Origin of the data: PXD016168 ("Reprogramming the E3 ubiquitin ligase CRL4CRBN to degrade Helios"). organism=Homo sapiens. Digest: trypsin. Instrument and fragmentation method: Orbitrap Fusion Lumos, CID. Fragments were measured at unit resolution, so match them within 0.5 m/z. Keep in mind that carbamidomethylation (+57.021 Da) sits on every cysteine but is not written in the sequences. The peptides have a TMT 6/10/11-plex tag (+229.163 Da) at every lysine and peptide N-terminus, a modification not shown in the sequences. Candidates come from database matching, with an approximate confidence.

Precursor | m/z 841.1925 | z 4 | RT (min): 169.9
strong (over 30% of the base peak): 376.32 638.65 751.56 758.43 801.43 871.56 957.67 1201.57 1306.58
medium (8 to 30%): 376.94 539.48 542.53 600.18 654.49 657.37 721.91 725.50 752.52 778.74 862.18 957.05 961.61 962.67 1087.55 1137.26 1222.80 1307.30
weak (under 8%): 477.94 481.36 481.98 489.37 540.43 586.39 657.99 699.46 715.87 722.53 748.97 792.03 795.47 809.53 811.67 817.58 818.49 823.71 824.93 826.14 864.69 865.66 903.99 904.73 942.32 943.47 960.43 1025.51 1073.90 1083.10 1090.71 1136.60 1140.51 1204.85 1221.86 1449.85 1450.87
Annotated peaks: y1 +K 376.32, y2 +Y 539.48, y3 +D 654.49, y4 +P 751.56, y5 +L 864.69, y6 +P 961.61, y6²⁺ 481.36, y7 +E 1090.71, y10 +PYV 1449.85, y16²⁺ 1204.85, b5 817.58, b6²⁺ +H 477.94, b7²⁺ +E 542.53, b8²⁺ +D 600.18, b9²⁺ +D 657.37, b10²⁺ +E 721.91, b11²⁺ +L 778.74, b12²⁺ +K 957.05, b12³⁺ 638.65, b15²⁺ +PYV 1136.60, b15³⁺ 758.43, b16²⁺ +E 1201.57, b16³⁺ 801.43, b18²⁺ +PL 1306.58, b18³⁺ 871.56, y10²⁺ or b14³⁺ 725.50, y2 M+1 540.43, y4 M+1 752.52, b5 M+1 818.49, y6 M+1 962.67, y10 M+1 1450.87
Assignment: WMNVGHEDDELKPYVEPLPDYK, probability 0.99
PTMs: only the fixed ones | Theoretical neutral mass: 3360.7309 Da | Explained intensity: 77% | From protein: Serine/threonine-protein kinase MARK2 (MARK2, Q7KZI7) | Neutral mass: 3360.741 Da | Order not fixed by the main ion series: W1-G5, P13-V15